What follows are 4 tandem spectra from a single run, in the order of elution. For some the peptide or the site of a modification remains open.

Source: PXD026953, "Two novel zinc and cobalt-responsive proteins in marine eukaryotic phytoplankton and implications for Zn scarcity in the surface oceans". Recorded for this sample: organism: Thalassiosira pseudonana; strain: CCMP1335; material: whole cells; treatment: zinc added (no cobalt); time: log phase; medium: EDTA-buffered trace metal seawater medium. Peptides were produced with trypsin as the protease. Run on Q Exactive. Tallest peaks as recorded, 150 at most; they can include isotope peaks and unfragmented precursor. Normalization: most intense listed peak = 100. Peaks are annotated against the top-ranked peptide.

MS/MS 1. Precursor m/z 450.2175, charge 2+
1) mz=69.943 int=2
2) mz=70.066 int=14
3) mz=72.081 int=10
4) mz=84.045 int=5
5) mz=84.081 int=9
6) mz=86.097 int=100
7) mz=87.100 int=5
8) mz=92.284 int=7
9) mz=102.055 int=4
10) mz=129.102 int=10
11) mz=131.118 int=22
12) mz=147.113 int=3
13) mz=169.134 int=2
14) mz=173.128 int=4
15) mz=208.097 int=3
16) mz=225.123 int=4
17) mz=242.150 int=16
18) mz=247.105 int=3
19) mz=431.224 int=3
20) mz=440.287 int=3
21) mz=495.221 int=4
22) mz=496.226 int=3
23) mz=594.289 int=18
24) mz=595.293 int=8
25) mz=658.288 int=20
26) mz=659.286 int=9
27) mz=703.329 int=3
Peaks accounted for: 147.113 y1 +K, 495.221 y5, 658.288 y6 +Y, 242.150 b2 +IQ, 129.102 y1-H2O, 431.224 y5-CH4SO, 594.289 y6-CH4SO, 225.123 b2-NH3, 84.045 Imm-Q-NH3, 84.081 Imm-K-NH3, 86.097 Imm-L/I, 87.100 Imm-L/I isotope, 595.293 y6-CH4SO isotope, 659.286 y6 isotope
Proposed peptide: IQYGGSM(ox)K (good, 90%)

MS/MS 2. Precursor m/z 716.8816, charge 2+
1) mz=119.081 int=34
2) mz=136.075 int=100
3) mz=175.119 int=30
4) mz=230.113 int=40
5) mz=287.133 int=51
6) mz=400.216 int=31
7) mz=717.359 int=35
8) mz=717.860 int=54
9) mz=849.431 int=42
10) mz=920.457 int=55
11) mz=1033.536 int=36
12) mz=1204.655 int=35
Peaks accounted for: 849.431 y8, 920.457 y9 +A, 1033.536 y10 +I, 230.113 b2 +TQ, 287.133 b3 +G, 400.216 b4 +L
Proposed peptide: TQGLIAISQSGETK (good, 90%)

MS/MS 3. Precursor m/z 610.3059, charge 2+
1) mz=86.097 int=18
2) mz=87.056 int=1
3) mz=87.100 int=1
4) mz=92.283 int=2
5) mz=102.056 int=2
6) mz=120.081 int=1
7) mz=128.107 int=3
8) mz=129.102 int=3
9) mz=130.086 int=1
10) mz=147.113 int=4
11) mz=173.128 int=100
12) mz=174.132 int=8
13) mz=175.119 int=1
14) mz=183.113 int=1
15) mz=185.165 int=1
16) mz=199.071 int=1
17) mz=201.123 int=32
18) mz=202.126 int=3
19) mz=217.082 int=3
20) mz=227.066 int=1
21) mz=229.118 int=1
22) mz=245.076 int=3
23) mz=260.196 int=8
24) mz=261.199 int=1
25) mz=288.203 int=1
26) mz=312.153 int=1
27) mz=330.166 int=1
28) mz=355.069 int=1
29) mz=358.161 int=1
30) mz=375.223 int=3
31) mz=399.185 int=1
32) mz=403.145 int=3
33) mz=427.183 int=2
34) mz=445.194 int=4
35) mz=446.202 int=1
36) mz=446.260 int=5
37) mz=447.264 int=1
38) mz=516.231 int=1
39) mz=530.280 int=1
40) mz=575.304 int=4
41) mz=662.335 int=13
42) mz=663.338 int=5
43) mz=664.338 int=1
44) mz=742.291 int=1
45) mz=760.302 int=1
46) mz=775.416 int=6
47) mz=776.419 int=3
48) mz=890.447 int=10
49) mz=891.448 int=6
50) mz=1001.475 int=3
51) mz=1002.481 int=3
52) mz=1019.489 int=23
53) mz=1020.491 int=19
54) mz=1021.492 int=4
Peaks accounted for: 147.113 y1 +K, 260.196 y2 +L, 375.223 y3 +D, 446.260 y4 +A, 575.304 y5 +E, 662.335 y6 +S, 775.416 y7 +L, 890.447 y8 +D, 1019.489 y9 +E, 201.123 b2 +SI, 330.166 b3 +E, 445.194 b4 +D, 129.102 y1-H2O, 130.086 y1-NH3, 1001.475 y9-H2O, 183.113 b2-H2O, 312.153 b3-H2O, 427.183 b4-H2O, 173.128 a2, 199.071 internal SE-H2O, 217.082 internal SE, 227.066 internal ED-H2O, 229.118 internal DL, 245.076 internal ED, 358.161 internal IED, 403.145 internal SEAD, 86.097 Imm-L/I, 102.056 Imm-E, 87.100 Imm-L/I isotope, 174.132 a2 isotope, 202.126 b2 isotope, 261.199 y2 isotope, 447.264 y4 isotope, 663.338 y6 isotope, 664.338 y6 2nd isotope, 776.419 y7 isotope, 891.448 y8 isotope, 1002.481 y9-H2O isotope, 1020.491 y9 isotope, 1021.492 y9 2nd isotope
Proposed peptide: SIEDLSEADLK (firm, 99%)

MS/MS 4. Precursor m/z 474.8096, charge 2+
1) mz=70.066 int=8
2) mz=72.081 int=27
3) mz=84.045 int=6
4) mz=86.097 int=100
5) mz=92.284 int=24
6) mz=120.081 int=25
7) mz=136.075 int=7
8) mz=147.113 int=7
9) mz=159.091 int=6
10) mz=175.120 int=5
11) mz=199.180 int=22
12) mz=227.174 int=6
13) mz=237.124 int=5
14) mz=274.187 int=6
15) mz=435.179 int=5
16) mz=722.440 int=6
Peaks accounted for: 147.113 y1 +K, 722.440 y6, 227.174 b2 +LL, 199.180 a2, 72.081 Imm-V, 86.097 Imm-L/I, 136.075 Imm-Y
Proposed peptide: LLYTLVVK (fair, 75%); alternatively something unlisted (speculative, 25%)